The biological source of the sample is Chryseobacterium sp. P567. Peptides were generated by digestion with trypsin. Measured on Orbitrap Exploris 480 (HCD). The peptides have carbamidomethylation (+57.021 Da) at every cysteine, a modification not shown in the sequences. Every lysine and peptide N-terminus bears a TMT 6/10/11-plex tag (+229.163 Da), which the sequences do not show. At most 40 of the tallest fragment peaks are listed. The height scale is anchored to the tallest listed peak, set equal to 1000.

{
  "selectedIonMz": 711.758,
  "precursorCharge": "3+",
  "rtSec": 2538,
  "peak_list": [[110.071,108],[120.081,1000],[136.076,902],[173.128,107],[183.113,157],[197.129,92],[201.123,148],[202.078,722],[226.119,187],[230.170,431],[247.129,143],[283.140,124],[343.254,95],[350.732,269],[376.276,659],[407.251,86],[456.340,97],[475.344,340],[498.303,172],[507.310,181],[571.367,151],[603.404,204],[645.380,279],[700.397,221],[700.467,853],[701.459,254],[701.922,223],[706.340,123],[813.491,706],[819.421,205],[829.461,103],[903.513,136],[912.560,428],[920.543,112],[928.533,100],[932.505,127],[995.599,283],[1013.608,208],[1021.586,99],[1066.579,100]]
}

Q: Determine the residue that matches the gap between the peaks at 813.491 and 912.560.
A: A gap of 99.069 fits valine (V), residue mass 99.068.

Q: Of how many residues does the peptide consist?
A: Peptide length = 15 residues.

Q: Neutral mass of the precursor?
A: 2132.252 Da, where the mass equals 3 times (m/z − 1.00728).

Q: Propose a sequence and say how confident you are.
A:
1. LIDELVTVTGYPQVK (99%)

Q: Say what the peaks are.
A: {"136.08": "imm Y", "173.13": "internal VT-CO", "183.11": "internal VT-H2O", "201.12": "internal VT", "226.12": "internal PQ", "230.17": "tag ion", "343.25": "b1", "350.73": "y4++", "376.28": "y1", "456.34": "b2", "475.34": "y2", "571.37": "b3", "603.40": "y3", "813.49": "b5", "903.51": "y6-NH3", "912.56": "b6", "920.54": "y6", "995.60": "b7-H2O", "1013.61": "b7", "1021.59": "y7"}